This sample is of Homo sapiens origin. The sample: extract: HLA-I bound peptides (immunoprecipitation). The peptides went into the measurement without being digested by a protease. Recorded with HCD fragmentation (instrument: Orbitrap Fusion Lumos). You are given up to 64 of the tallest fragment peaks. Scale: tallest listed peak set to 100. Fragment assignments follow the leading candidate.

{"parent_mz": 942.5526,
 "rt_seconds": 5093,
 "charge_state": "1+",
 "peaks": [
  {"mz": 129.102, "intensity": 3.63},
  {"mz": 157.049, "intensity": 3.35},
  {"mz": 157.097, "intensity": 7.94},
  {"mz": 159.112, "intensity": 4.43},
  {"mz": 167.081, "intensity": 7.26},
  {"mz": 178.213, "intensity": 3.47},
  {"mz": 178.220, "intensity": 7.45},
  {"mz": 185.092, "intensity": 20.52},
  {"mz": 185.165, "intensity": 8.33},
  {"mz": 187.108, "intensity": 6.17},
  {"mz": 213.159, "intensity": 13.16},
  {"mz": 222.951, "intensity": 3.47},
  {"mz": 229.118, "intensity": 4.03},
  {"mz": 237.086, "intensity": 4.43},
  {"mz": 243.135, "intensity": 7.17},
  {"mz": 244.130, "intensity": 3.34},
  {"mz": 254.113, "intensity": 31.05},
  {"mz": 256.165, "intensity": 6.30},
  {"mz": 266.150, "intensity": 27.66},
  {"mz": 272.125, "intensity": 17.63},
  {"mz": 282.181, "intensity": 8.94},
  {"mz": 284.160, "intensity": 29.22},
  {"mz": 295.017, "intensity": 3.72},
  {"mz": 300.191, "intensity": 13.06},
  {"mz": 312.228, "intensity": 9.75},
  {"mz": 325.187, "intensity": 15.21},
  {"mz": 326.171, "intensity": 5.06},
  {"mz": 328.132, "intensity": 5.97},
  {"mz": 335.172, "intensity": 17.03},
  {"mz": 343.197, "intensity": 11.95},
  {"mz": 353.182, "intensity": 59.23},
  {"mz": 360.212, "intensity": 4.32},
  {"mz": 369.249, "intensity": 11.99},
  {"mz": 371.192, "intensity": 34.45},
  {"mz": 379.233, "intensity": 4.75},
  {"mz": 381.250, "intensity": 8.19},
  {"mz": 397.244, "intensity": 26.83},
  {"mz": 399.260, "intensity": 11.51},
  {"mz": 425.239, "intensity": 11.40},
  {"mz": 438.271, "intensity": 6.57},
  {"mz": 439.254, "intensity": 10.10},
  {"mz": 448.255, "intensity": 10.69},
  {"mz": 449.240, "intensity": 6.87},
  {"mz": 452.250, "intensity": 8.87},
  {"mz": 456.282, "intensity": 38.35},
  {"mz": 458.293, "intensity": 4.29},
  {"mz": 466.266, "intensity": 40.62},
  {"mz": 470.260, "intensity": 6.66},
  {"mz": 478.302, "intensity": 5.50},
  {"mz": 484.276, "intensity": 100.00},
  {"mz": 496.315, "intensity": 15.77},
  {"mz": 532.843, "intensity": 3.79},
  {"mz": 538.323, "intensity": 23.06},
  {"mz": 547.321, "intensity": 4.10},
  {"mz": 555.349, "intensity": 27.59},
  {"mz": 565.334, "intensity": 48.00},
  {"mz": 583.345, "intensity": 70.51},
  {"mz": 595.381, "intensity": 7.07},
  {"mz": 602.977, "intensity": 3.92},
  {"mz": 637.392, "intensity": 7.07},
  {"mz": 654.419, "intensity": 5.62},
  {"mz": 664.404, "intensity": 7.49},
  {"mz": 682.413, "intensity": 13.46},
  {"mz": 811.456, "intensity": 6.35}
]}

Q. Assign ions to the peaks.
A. {"y3": 360.212, "b2": 185.092, "b3": 272.125, "b4": 371.192, "b5": 484.276, "b6": 583.345, "b7": 682.413, "b8": 811.456, "y2-H2O": 243.135, "b4-H2O": 353.182, "b5-H2O": 466.266, "b6-H2O": 565.334, "b7-H2O": 664.404, "a2": 157.097, "a3": 244.130, "a4": 343.197, "a5": 456.282, "a6": 555.349, "a7": 654.419, "internal SV-CO": 159.112, "internal VL-CO": 185.165, "internal SV": 187.108, "internal VL": 213.159, "internal VE": 229.118, "internal PSV-H2O": 266.150, "internal SVL-H2O": 282.181, "internal PSV": 284.160, "internal SVL": 300.191, "internal VLV": 312.228, "internal PSVL": 397.244, "internal SVLV": 399.260, "internal PSVLV": 496.315, "internal PSVLVV": 595.381}

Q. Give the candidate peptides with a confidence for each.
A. SPSVLVVEL - confident

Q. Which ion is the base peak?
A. m/z 484.276 corresponds to b5, i.e. the first 5 residues (SPSVL), charge 1+.

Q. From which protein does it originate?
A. Tudor domain-containing protein 7 (TDRD7, Q8NHU6), residues 464 to 472.